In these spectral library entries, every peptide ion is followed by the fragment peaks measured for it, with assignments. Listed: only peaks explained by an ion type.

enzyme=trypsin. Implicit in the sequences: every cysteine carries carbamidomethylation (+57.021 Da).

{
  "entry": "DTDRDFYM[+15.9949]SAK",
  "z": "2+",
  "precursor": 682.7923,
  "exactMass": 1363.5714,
  "mz": [189.090, 305.185, 452.214, 471.190, 488.219, 603.240, 722.312, 750.297, 913.364, 996.407, 1147.436],
  "abundance": [25, 17, 17, 25, 42, 100, 42, 67, 75, 42, 17],
  "annotation": ["a2+", "y3+", "y4+", "b4-NH3+", "b4+", "b5+", "a6+", "b6+", "b7+", "b8-CH4SO+", "b9+"]
}
Reliability: 99%